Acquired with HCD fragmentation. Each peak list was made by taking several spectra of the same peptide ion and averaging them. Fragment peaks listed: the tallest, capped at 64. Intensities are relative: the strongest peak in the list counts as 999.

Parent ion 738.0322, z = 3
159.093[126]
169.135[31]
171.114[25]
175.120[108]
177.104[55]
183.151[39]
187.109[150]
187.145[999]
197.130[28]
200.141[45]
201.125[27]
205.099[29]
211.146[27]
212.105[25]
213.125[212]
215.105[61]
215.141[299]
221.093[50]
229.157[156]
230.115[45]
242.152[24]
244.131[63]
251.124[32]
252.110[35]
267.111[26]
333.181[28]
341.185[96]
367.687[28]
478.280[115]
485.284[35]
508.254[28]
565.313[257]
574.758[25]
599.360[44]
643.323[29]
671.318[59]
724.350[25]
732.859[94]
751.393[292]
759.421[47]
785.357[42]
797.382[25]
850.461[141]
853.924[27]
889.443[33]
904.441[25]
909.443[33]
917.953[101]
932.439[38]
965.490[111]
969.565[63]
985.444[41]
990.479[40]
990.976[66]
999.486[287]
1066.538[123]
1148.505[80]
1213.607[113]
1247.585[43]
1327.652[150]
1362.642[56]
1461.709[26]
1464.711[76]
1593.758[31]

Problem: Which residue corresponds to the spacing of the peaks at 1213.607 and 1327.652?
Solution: Gap 114.045: asparagine (N), residue mass 114.043.

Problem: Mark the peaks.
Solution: 175.120 is y_1, 478.280 is y_4, 565.313 is y_5, 751.393 is y_6, 850.461 is y_7, 965.490 is y_8, 1066.538 is y_9, 1213.607 is y_10, 1327.652 is y_11, 1464.711 is y_12, 732.859 is y_12++, 1593.758 is y_13, 797.382 is y_13++, 853.924 is y_14++, 889.443 is y_15++, 917.953 is y_16++, 215.141 is b_2, 1362.642 is b_12, 1461.709 is b_13, 367.687 is y_6-NH3++, 724.350 is y_12-NH3++, 909.443 is y_16-NH3++, 990.479 is y_17-H2O++, 990.976 is y_17-NH3++, 197.130 is b_2-H2O, 187.145 is a_2, 177.104 is int GF-CO, 187.109 is int DV-CO, 205.099 is int GF, 215.105 is int DV, 221.093 is int YG, 242.152 is int GAL, 252.110 is int HN, 267.111 is int EH, 159.093 is immonium W

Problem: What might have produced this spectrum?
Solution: {"TLYGALEHNFTDVWSGFVR": 0.99}